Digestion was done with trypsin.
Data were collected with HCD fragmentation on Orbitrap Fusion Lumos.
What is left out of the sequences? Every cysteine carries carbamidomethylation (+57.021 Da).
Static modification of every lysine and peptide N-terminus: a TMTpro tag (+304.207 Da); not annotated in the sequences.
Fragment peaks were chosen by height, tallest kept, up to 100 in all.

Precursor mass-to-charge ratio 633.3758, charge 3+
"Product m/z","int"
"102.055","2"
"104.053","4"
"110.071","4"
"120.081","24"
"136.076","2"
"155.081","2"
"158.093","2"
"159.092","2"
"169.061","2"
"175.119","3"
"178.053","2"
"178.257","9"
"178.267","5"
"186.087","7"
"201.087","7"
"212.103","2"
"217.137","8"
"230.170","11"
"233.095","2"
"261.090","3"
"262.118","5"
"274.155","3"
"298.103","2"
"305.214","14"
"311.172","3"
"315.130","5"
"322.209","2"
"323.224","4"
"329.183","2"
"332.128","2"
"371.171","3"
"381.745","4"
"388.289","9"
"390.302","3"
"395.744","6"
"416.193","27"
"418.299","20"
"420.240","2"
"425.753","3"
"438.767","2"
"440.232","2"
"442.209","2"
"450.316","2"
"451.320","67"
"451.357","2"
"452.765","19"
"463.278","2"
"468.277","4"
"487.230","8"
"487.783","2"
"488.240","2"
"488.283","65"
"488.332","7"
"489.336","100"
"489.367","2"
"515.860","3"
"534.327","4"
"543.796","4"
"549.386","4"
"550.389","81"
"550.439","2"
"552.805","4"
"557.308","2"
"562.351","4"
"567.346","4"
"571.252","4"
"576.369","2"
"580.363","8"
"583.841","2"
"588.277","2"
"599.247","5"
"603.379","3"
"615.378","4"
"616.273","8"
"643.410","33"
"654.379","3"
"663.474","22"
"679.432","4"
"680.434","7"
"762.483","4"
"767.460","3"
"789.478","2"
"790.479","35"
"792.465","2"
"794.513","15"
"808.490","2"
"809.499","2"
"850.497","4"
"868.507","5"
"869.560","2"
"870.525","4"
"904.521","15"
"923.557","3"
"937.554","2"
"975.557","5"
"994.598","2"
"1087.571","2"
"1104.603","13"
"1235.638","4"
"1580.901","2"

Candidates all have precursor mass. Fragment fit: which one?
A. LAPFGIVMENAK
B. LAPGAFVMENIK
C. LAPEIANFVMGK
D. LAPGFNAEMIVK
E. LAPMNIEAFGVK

LAPGFNAEMIVK, option D. How many b and y ions match? 4 for A, 4 for B, 3 for C, 14 for D and 5 for E.

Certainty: very high
Fragment annotation:
immonium E: 102.06
immonium M: 104.05
immonium F: 120.08
int PG: 155.08
int NA-28: 158.09
int NA: 186.09
int AE: 201.09
int EM-28: 233.10
int EM: 261.09
int FN: 262.12
tag ion: 305.21
int NAE: 315.13
int AEM: 332.13
a1: 390.30
int PGFN: 416.19
b1: 418.30
y1: 451.32
int PGFNA: 487.23
b2: 489.34
y2: 550.39
int PGFNAE: 616.27
b4: 643.41
y3: 663.47
a5: 762.48
b5: 790.48
y4: 794.51
b6: 904.52
y5: 923.56
b7: 975.56
y6: 994.60
b8-17: 1087.57
b8: 1104.60
b9: 1235.64